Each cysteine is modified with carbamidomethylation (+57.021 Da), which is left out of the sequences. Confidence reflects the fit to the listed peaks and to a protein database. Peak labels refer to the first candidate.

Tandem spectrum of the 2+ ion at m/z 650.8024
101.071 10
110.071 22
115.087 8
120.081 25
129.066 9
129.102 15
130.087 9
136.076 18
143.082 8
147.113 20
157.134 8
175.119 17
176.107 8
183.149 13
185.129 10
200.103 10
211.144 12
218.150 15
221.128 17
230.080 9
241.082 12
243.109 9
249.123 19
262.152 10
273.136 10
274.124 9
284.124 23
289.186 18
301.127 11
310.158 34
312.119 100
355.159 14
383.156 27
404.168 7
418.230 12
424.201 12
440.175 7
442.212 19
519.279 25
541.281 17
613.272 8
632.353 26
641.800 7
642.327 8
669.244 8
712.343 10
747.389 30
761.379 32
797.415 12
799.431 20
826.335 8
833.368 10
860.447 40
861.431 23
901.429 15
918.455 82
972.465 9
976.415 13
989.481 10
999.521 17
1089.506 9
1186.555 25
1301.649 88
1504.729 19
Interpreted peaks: y1+ (147.113) | y2+ (218.150) | y3+ (289.186) | y4+ (418.230) | y5+ (519.279) | y7+ (747.389) | y8+ (861.431) | y9+ (918.455) | y10+ (989.481) | b2+ (241.082) | b3+ (312.119) | b4+ (383.156) | b5+ (440.175) | b7+ (669.244) | y1-H2O+ (129.102) | y1-NH3+ (130.087) | y9-NH3+ (901.429) | y10-NH3+ (972.465) | a3+ (284.124) | a4+ (355.159) | precursor-H2O++ (641.800) | AA-CO internal (115.087) | AG internal (129.066) | AA internal (143.082) | AAG internal (200.103) | AGN internal (243.109) | imm Q (101.071)
Peptide candidates:
* [Gln->pyro-Glu]-QEAAGNDLTEAAK (99%)
Formula: C53H85N15O23 | Calculated mass: 1299.5943 Da | Mass error: -3.1 ppm | Matched intensity: 45% | Backbone bonds with an ion: 11 of 12 | Measured neutral mass: 1299.590 Da | Residues the ladder does not order: Q1-E2

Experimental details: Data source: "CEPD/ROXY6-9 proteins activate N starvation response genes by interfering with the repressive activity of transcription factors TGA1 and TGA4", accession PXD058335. The sample was sourced from Arabidopsis thaliana. The sample: strain: Col-0; material: root; treatment: biotin 150 µM, 1 h; extract: streptavidin pull-down of biotinylated proteins. The protein sample was treated with trypsin for digestion. Measurements were performed with Q Exactive HF as the instrument. Peaks come from MaxQuant's processed lists, in which most multiply charged fragments are given as 1+.